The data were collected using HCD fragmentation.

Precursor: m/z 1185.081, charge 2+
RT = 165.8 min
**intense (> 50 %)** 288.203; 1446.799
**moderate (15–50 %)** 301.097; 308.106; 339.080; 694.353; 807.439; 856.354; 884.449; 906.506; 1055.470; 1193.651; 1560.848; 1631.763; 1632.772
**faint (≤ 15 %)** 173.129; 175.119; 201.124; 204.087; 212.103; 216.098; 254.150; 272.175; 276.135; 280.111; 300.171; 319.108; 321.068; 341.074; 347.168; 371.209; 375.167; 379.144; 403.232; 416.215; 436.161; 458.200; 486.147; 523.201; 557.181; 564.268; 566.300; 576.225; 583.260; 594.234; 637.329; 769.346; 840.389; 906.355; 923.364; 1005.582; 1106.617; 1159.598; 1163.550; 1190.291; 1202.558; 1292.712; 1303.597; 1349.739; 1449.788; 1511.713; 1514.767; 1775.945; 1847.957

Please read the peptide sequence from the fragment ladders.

Precursor record: m/z 1185.081 | charge 2+ | neutral mass 2368.147 Da.

y ladder (C-terminus first), start = water + proton (19.018):
y1 175.119: +156.101 = R
y2 288.203: +113.084 = L/I
y3 403.232: +115.029 = D
y4 566.300: +163.068 = Y
y5 637.329: +71.029 = A
y6 694.353: +57.024 = G
y7 807.439: +113.086 = L/I
y8 906.506: +99.067 = V
y9 1005.582: +99.076 = V
y10 1106.617: +101.035 = T
y11 1193.651: +87.034 = S
y12 1292.712: +99.061 = V
y13 1349.739: +57.027 = G
y14 1446.799: +97.060 = P
y15 1560.848: +114.049 = N
y17 1775.945: +215.097 = a gap that fits N + T, or Q + S (order open)
Beyond the last y ion, up to the whole peptide (MH+): 593.21 = a gap, not read here

The b series goes from the N-terminus, and its starting value is a proton (1.007):
b 319.108: +318.101 = a gap, not read here
b 594.234: +275.126 = a gap that fits F + Q, or K + M(+15.99) (order open)
b 923.364: +329.130 = a gap, not read here

Sequence with mass gaps: [318.101 Da][275.126 Da][215.097 Da]NPGVSTVVLGAYDLR. Any L could be I.

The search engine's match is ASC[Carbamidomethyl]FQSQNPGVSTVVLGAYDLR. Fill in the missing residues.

ASC[Carbamidomethyl] weighs 318.100, for the gap of 318.101.
FQ weighs 275.127, for the gap of 275.126.
SQ weighs 215.091, for the gap of 215.097.
Whole peptide: calculated 2368.148 Da, measured 2368.147.

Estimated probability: 99%
Peak annotations:
m/z 173.129: int(TV-CO)
m/z 175.119: y1+
m/z 201.124: int(TV)
m/z 212.103: int(NP)
m/z 216.098: int(QS)
m/z 254.150: int(PGV)
m/z 276.135: int(FQ)
m/z 280.111: int(C[Carbamidomethyl]F-CO)
m/z 288.203: y2+
m/z 301.097: b3-H2O+
m/z 308.106: int(C[Carbamidomethyl]F)
m/z 319.108: b3+
m/z 403.232: y3+
m/z 458.200: int(QSQN)
m/z 523.201: int(SC[Carbamidomethyl]FQ)
m/z 566.300: y4+
m/z 576.225: b5-H2O+
m/z 594.234: b5+
m/z 637.329: y5+
m/z 694.353: y6+
m/z 807.439: y7+
m/z 906.355: b8-NH3+
m/z 906.506: y8+
m/z 923.364: b8+
m/z 1005.582: y9+
m/z 1106.617: y10+
m/z 1193.651: y11+
m/z 1292.712: y12+
m/z 1349.739: y13+
m/z 1446.799: y14+
m/z 1560.848: y15+
m/z 1775.945: y17+